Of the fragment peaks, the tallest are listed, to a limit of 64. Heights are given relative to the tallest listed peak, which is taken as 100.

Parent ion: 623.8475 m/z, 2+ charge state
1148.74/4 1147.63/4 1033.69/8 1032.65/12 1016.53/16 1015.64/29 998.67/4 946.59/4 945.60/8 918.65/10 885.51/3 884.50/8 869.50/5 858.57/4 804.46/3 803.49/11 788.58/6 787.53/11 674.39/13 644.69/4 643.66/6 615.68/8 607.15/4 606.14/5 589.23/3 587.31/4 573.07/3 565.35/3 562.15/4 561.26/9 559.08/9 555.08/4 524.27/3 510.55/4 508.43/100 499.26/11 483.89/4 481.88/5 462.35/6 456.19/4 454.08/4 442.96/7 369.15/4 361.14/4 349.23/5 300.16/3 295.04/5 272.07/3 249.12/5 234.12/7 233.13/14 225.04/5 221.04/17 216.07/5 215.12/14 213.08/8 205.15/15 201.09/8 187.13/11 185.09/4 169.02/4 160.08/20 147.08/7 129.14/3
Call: VDSSALLVIDSK
Confidence in the match: almost certain, 99%
Modifications: none; Calculated mass: 1245.6816 Da; Error: -1.0 ppm; Intensity explained: 34%; Protein match: Large ribosomal subunit protein uL4 (rplD, B8I7Y0); Position in protein: 148-159; Stretches of unproven order: none
Labelled peaks: y10-17 (1015.64), y10-17 iso1 (1016.53), b2 (215.12), y6 (674.39), y10 (1032.65), a2 (187.13), y7 (787.53), y5 (561.26), y10 iso1 (1033.69), y9 (945.60), y1 (147.08), y2 (234.12), y4 (462.35), y7 iso1 (788.58), y3 (349.23), a4 (361.14), y9 iso1 (946.59), y5 iso1 (562.15), y8 (858.57), y11 (1147.63), y1-18 (129.14)

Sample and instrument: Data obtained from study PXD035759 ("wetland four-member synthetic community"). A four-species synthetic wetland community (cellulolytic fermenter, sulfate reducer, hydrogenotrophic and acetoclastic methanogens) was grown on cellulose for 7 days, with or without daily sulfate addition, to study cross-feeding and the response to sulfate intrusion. Sample details: organism: Ruminiclostridium cellulolyticum + Desulfovibrio vulgaris + Methanospirillum hungatei + Methanosaeta concilii; strain: H10 + Hildenborough + JF-1 + GP6; material: cells (quad-culture cell pellet); medium: modified VM medium with 10 g/L cellulose. Digestion protease: trypsin. Precursors were fragmented using HCD; instrument: LTQ Orbitrap Elite. Fragment tolerance: 0.5 m/z.